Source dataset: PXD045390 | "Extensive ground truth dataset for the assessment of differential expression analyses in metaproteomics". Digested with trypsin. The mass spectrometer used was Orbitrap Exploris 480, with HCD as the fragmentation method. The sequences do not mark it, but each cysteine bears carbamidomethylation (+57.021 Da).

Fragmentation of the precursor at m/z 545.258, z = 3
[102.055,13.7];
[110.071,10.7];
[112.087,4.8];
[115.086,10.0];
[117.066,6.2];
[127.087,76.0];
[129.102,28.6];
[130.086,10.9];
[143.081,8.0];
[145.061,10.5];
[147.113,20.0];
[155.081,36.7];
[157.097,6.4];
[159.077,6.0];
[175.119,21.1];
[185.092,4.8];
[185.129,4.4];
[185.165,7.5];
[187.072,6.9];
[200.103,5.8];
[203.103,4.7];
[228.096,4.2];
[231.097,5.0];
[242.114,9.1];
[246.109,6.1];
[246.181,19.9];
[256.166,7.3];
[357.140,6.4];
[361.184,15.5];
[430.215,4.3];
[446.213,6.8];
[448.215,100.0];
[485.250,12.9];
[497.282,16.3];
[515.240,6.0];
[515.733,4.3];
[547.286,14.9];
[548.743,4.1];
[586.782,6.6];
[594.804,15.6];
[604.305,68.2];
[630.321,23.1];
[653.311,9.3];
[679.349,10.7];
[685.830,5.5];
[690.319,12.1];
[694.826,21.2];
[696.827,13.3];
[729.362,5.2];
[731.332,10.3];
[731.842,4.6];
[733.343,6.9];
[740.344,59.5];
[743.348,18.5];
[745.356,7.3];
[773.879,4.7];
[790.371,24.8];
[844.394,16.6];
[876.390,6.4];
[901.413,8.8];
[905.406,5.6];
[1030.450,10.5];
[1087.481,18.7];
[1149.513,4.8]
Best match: GPSSRPFDGEGVSGER
How sure: 99%
Chemical formula: C67H104N22O26 | Theoretical neutral mass: 1632.7492 Da | Cleavages seen: 12 of 15 | Observed mass: 1632.752 Da
Peak identities:
y1: 175.119
y3: 361.184
y4: 448.215
y5: 547.286
y6: 604.305
y7: 733.343
y8: 790.371
y9: 905.406
y11: 1149.513
y12 2+: 653.311
y13 2+: 696.827
y14 2+: 740.344
b2: 155.081
b3: 242.114
b5: 485.250
b7: 729.362
b8: 844.394
b9: 901.413
b10: 1030.450
b10 2+: 515.733
b11: 1087.481
y14-H2O 2+: 731.332
a2: 127.087
int SG-CO: 117.066
int GV-CO: 129.102
int SG: 145.061
int GV: 157.097
int GE-CO: 159.077
int PS: 185.092
int GE: 187.072
imm. E: 102.055
imm. R-NH3: 112.087